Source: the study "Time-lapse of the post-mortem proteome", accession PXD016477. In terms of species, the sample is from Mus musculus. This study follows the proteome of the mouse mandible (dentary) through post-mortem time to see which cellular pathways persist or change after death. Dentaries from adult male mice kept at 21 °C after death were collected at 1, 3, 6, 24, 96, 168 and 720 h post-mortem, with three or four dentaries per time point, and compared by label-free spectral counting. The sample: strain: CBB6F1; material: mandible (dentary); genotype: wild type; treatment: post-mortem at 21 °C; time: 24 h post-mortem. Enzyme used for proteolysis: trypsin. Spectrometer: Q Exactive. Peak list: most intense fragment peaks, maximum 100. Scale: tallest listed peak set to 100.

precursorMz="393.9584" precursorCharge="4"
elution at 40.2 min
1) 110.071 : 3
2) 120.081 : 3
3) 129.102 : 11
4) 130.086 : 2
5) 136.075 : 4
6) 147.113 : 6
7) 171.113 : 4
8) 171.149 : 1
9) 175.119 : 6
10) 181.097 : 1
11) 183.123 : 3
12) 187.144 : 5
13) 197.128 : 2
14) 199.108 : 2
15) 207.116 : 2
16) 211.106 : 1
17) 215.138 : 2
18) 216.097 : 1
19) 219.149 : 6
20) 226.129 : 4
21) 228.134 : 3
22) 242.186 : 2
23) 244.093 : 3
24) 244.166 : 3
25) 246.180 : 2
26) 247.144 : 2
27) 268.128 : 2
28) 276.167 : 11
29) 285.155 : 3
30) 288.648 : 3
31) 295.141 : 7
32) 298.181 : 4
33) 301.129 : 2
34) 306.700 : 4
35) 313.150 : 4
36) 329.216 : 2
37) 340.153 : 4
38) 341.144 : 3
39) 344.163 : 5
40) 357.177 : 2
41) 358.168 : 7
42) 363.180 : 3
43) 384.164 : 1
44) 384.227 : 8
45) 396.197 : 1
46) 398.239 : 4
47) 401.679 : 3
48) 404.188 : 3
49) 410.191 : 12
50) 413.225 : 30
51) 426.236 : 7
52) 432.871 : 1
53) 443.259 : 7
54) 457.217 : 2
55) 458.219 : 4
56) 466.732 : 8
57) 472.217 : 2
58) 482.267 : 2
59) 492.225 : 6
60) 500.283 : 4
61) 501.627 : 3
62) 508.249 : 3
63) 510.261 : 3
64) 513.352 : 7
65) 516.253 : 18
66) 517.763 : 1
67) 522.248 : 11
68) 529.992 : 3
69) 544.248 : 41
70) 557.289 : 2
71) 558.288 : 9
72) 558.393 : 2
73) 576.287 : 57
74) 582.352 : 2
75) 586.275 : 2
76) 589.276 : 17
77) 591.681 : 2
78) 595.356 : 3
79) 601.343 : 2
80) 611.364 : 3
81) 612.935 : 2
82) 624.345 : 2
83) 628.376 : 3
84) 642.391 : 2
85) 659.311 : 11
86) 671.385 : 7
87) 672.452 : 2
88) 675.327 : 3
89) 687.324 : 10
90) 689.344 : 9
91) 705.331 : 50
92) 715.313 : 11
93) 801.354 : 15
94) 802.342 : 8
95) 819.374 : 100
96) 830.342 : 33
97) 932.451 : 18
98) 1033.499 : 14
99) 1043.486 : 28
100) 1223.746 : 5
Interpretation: LKSNPTLNEYHTR
Chance of being right: 99%
Other possibilities: none
PTMs: none; Mass error: -0.7 ppm; Cleavages seen: 11 of 12; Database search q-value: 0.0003; Peptide ends: one end was not made by the enzyme; Order not fixed by the main ion series: L1-K2
Assigned peaks: 175.119 y1, 276.167 y2, 413.225 y3, 207.116 y3++, 576.287 y4, 288.648 y4++, 705.331 y5, 819.374 y6, 410.191 y6++, 932.451 y7, 466.732 y7++, 1033.499 y8, 242.186 b2, 329.216 b3, 443.259 b4, 396.197 y3-NH3, 687.324 y5-H2O, 344.163 y5-H2O++, 802.342 y6-NH3, 401.679 y6-NH3++, 458.219 y7-NH3++, 508.249 y8-H2O++, 426.236 b4-NH3, 171.113 int PT-CO, 181.097 int PT-H2O, 187.144 int TL-CO, 197.128 int TL-H2O, 199.108 int PT, 215.138 int TL, 216.097 int NE-CO, 228.134 int LN, 244.093 int NE, 295.141 int NPT-H2O, 301.129 int YH, 313.150 int NPT, 357.177 int LNE, 110.071 imm(H), 136.075 imm(Y)